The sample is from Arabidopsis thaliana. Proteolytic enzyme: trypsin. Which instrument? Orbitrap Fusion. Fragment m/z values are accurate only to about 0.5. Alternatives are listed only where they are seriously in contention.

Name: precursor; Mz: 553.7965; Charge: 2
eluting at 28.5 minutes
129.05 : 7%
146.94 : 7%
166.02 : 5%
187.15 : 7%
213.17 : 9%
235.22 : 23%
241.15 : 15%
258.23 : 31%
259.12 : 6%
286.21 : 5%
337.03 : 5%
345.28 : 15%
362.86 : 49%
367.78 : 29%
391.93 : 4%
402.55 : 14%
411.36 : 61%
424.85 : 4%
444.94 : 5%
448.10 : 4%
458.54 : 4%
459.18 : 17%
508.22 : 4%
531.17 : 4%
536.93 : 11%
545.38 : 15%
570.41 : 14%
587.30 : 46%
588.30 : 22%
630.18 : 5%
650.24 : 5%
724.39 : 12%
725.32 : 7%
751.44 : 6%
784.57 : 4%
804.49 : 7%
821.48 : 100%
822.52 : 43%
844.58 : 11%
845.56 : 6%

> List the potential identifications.
  WVPHQAVNR: 0.98

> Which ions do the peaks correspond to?
a2+	258.23
b2+	286.21
y6++	362.86
y7++	411.36
y4+	459.18
y5-NH3+	570.41
y5+	587.30
y5+ iso1	588.30
b5-H2O+	630.18
y6+	724.39
y6+ iso1	725.32
y7-NH3+	804.49
y7+	821.48
y7+ iso1	822.52

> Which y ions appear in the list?
y4, y5, y6 and y7.

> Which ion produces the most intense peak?
Peak at m/z 821.48, assigned y7+: the last 7 residues (PHQAVNR), charge 1+.